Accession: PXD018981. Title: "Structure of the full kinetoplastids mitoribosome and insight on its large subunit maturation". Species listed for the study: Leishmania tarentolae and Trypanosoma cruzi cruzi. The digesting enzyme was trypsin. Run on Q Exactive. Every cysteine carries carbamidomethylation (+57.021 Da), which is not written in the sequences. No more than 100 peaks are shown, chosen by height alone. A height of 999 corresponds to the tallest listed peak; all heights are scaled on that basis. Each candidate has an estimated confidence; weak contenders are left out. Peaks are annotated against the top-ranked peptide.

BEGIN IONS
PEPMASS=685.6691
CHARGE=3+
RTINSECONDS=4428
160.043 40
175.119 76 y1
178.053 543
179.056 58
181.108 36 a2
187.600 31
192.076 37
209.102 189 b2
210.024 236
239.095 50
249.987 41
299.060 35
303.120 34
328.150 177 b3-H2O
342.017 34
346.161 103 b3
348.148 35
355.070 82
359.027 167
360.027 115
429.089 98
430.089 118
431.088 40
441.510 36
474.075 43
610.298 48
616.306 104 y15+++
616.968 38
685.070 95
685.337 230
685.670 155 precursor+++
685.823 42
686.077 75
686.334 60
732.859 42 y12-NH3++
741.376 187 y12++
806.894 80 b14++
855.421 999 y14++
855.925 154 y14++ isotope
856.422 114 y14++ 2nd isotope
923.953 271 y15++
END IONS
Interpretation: AHHPMPQFNRPEVAMHR (confidence 0.90)
Mods: none
Elemental formula: C89H135N31O22S2
Error: +0.7 ppm
Explained intensity: 52%
Bonds covered: 5 of 16
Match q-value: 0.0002
Precursor neutral mass: 2053.985 Da
Order not shown by the fragments: A1-H2, P4-M5, P6-A14, M15-H16